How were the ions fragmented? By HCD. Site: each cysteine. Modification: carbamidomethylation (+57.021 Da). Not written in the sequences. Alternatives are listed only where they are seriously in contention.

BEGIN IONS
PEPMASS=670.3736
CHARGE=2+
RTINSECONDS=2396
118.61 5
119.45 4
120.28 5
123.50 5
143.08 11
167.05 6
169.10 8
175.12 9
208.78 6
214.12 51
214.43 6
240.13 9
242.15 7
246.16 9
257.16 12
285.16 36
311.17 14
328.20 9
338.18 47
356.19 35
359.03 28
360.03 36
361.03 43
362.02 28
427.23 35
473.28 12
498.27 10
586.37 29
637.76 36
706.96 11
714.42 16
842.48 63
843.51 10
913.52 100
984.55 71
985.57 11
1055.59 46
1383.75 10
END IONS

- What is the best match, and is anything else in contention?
  AAAAAAAQQLQVAR - 99%

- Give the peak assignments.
  143.08 b2
175.12 y1
214.12 b3
242.15 internal-QL
246.16 y2
257.16 a4
285.16 b4
328.20 y3-NH3
338.18 b5-H2O
356.19 b5
427.23 b6
473.28 y4
498.27 b7
586.37 y5
714.42 y6
842.48 y7
913.52 y8
984.55 y9
1055.59 y10

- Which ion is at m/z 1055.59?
  Ion: y10. m/z: 1055.59. Corresponds to the last 10 residues (AAAQQLQVAR), charge 1+.

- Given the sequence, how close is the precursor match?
  That is an error of -3.1 ppm, since the calculated m/z is 670.3757.

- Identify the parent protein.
  Zinc finger C4H2 domain-containing protein (ZC4H2, Q9NQZ6), residues 156 to 169.

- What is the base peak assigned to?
  The signal at m/z 913.52 corresponds to y8, namely the last 8 residues (AQQLQVAR), charge 1+.